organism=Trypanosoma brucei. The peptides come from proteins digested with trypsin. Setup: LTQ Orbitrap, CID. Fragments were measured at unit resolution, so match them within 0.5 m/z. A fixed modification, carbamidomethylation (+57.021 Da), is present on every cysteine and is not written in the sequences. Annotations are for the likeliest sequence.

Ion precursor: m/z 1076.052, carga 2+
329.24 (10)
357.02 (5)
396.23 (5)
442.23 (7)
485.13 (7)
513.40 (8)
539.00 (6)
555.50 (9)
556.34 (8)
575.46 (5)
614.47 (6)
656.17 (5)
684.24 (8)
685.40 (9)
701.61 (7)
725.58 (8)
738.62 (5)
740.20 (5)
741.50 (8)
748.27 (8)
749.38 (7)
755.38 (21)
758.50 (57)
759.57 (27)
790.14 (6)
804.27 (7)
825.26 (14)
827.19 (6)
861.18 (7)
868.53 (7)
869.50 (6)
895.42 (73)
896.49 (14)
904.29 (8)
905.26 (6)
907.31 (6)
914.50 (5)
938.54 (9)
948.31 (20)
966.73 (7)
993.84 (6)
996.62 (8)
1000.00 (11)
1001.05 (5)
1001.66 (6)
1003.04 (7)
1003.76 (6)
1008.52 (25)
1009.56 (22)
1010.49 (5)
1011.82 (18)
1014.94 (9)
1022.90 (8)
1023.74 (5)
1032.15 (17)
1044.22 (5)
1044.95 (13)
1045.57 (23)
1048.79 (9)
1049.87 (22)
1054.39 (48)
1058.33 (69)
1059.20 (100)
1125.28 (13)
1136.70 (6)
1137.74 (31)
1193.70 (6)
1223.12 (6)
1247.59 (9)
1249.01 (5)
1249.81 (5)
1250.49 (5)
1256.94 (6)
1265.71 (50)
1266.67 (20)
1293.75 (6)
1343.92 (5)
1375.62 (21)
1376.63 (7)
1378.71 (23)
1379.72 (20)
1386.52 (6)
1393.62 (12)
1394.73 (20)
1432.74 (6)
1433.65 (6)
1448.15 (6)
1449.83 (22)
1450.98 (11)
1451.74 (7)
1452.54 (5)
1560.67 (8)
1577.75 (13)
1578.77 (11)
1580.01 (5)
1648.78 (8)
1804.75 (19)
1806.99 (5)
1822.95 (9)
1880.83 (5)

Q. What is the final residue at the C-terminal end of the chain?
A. Arginine (R).

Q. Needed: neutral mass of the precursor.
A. Take the m/z, subtract 1.00728, multiply what remains by 2, and you get 2150.089 Da.

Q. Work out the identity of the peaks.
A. [(329.24, "y3+ +GPR"), (442.23, "y4+ +L"), (513.40, "y5+ +A"), (614.47, "y6+ +T"), (701.61, "y7+ +S"), (758.50, "y8+ +G"), (895.42, "y9+ +H"), (1008.52, "y10+ +L"), (1137.74, "y11+ +E"), (1265.71, "y12+ +Q"), (1378.71, "y13+ +I"), (1449.83, "y14+ +A"), (725.58, "y14++"), (1577.75, "y15+ +Q"), (1648.78, "y16+ +A"), (825.26, "y16++"), (1806.99, "y18+ +SA"), (1011.82, "y20++ +QS"), (1393.62, "b13+"), (1822.95, "b18+"), (741.50, "y8-NH3+"), (1247.59, "y12-H2O+"), (938.54, "y19-H2O++"), (485.13, "b5-H2O+"), (684.24, "b7-H2O+"), (685.40, "b7-NH3+"), (755.38, "b8-H2O+"), (868.53, "b9-H2O+"), (996.62, "b10-H2O+"), (1375.62, "b13-H2O+"), (759.57, "y8+ isotope"), (896.49, "y9+ isotope"), (1266.67, "y12+ isotope"), (1379.72, "y13+ isotope"), (1450.98, "y14+ isotope"), (1578.77, "y15+ isotope")]

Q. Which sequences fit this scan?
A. EQSSAAQAIQELHGSTALGPR
Confidence: 99%